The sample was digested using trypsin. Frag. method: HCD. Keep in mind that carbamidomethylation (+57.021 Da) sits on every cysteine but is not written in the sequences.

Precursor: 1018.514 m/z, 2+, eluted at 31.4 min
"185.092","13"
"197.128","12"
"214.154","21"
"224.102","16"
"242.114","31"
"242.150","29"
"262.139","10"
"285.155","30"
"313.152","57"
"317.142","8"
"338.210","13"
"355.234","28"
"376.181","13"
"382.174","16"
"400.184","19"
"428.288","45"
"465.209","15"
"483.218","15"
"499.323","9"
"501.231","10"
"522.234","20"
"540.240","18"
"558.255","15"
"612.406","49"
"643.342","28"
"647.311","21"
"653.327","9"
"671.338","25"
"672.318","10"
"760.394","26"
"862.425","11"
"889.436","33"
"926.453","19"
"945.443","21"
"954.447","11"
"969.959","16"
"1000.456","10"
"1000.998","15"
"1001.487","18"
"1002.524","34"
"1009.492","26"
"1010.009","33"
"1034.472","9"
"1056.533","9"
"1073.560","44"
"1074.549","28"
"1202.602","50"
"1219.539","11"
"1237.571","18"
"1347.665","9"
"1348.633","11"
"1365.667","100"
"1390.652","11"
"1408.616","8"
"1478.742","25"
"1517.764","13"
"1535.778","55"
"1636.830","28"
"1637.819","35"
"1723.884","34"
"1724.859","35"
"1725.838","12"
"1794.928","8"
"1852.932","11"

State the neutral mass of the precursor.
First m/z − 1.00728, then × 2: 2035.013 Da.

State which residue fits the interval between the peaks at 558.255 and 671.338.
A gap of 113.083 fits leucine or isoleucine (L/I), residue mass 113.084.

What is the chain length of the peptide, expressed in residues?
It contains 19 residues.

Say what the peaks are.
262.139 = y2+, 376.181 = y3+, 647.311 = y5+, 760.394 = y6+, 889.436 = y7+, 1002.524 = y8+, 1073.560 = y9+, 1202.602 = y10+, 1365.667 = y11+, 1478.742 = y12+, 1535.778 = y13+, 1636.830 = y14+, 862.425 = y15++, 926.453 = y17++, 969.959 = y18++, 185.092 = b2+, 242.114 = b3+, 313.152 = b4+, 400.184 = b5+, 501.231 = b6+, 558.255 = b7+, 671.338 = b8+, 1034.472 = b11+, 945.443 = b18++, 1056.533 = y9-NH3+, 1347.665 = y11-H2O+, 1348.633 = y11-NH3+, 1517.764 = y13-H2O+, 224.102 = b3-H2O+, 382.174 = b5-H2O+, 483.218 = b6-H2O+, 540.240 = b7-H2O+, 653.327 = b8-H2O+, 285.155 = a4+, 643.342 = a8+, 1009.492 = p-H2O++

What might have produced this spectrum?
* PSGASTGIYEALELRDNDK (90%)